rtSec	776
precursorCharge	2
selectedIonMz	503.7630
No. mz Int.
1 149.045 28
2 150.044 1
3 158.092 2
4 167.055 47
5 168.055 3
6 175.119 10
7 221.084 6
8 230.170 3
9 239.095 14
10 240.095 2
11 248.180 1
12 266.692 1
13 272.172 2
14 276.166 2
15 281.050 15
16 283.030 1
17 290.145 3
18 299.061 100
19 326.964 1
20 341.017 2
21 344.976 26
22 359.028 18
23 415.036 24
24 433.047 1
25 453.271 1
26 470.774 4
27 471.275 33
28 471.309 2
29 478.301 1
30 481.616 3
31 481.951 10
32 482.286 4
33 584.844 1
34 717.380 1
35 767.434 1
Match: (+229.16)-AVGMEDR
How sure: 90%
Chemical formula: C38[13C]4H72N11[15N]O14S | Calculated mass: 1005.5116 Da | Explained intensity: 5% | Order taken from the database: A1-E5
Explained peaks: 175.119 (y1+) | 290.145 (y2+) | 717.380 (b5+) | 158.092 (y1-NH3+) | 230.170 (intact tag)

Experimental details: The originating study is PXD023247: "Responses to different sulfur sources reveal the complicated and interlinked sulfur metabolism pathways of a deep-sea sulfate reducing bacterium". Derived from Oceanidesulfovibrio marinus. The sample: run type: fraction series; strain: CS1; material: cells. Proteins were digested with trypsin. Setup: Q Exactive Plus, HCD.